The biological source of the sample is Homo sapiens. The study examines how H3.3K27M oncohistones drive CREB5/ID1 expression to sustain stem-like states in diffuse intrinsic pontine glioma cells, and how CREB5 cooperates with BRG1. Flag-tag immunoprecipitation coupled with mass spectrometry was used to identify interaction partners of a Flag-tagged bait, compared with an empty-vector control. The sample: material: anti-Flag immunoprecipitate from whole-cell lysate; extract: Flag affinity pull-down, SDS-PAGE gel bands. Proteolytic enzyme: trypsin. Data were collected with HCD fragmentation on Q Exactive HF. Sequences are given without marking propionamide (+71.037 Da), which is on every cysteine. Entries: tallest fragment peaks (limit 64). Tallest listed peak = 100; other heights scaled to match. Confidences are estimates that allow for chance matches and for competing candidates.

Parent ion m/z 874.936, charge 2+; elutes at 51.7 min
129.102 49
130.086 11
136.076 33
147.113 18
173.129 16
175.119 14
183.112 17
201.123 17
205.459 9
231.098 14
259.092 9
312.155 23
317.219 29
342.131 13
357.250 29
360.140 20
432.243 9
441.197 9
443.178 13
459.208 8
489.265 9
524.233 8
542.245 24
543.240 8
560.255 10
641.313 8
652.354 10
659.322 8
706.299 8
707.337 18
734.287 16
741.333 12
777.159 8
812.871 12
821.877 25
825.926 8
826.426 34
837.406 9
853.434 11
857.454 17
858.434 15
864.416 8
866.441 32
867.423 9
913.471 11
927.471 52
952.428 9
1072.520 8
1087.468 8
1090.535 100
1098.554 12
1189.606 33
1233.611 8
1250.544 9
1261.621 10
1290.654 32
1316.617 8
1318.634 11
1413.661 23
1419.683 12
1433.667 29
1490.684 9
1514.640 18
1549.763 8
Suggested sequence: VTEETVYTCTGHPLK
ID confidence: 99%
Not ruled out: none
PTMs: only the fixed ones | Calculated mass: 1747.8451 Da | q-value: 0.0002 | From protein: Replication factor C subunit 5 (RFC5, P40937) | Location: 230-244 | Species: Homo sapiens
Ions assigned: 129.10 y1-H2O, 130.09 y1-NH3, 136.08 imm(Y), 147.11 y1, 173.13 a2, 183.11 b2-H2O, 201.12 b2, 231.10 int. TE, 259.09 int. EE, 312.16 b3-H2O, 342.13 int. TEE-H2O, 357.25 y3, 360.14 int. TEE, 441.20 b4-H2O, 459.21 b4, 542.25 b5-H2O, 560.26 b5, 641.31 b6-H2O, 659.32 b6, 826.43 y7, 927.47 y8, 1072.52 y9-H2O, 1090.54 y9, 1189.61 y10, 1290.65 y11, 1419.68 y12